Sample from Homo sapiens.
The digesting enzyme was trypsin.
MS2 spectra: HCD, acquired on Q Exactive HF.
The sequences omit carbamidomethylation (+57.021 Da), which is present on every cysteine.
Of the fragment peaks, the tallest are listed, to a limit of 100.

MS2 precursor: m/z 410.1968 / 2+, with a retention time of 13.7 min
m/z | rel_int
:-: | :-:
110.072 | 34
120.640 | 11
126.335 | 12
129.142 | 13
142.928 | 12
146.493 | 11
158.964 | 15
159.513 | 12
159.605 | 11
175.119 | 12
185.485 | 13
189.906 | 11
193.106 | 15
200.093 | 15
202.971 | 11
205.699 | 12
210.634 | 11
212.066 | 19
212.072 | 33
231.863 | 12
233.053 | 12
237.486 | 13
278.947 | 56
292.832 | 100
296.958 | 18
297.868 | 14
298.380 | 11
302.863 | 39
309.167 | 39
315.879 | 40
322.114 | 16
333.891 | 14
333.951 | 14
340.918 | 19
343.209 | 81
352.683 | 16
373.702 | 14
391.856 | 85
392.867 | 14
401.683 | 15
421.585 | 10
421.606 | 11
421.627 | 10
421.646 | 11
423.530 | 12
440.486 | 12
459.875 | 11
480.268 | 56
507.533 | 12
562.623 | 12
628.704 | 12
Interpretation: DSHHPAR [very high, 99%]
Molecular formula: C33H50N14O11
Precursor mass error: +0.9 ppm
Protein: Myelin basic protein (MBP, P02686)
Taxon: Homo sapiens
Order not shown by the fragments: P5-A6
Annotated peaks:
110.072: imm(H)
175.119: y(1)
309.167: y(5)++
322.114: b(3)-H2O
343.209: y(3)
352.683: y(6)++
401.683: parent-NH3++
480.268: y(4)